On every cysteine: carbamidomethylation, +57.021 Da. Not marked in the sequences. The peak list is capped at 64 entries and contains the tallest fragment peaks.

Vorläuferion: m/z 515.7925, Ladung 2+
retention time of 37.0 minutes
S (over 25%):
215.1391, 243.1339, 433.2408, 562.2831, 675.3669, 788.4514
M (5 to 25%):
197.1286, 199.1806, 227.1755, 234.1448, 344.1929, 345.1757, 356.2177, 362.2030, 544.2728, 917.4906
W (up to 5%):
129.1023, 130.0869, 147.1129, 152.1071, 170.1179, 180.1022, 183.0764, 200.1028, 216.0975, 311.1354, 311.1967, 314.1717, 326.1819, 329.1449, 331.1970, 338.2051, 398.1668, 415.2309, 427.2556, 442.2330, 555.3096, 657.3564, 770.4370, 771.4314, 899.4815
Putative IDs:
1) LELLEAQSK: 99%
Calculated monoisotopic mass: 1029.5706 Da; Explained intensity: 94%; Neutral mass: 1029.570 Da; Stretches of unproven order: none
Marked peaks: y1-H2O at 129.1023, y1-NH3 at 130.0869, y1 at 147.1129, internal-LL-CO at 199.1806, internal-AQ at 200.1028, a2 at 215.1391, internal-QS at 216.0975, internal-LL at 227.1755, y2 at 234.1448, b2 at 243.1339, internal-EAQ-H2O at 311.1354, internal-LEA at 314.1717, internal-EAQ at 329.1449, b3-H2O at 338.2051, y3-H2O at 344.1929, y3-NH3 at 345.1757, b3 at 356.2177, y3 at 362.2030, y4-H2O at 415.2309, internal-LLEA at 427.2556, y4 at 433.2408, internal-LEAQ at 442.2330, y5-H2O at 544.2728, y5 at 562.2831, y6-H2O at 657.3564, y6 at 675.3669, y7-H2O at 770.4370, y7-NH3 at 771.4314, y7 at 788.4514, y8-H2O at 899.4815, y8 at 917.4906

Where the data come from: Source species: Homo sapiens. The peptide ions were fragmented by HCD.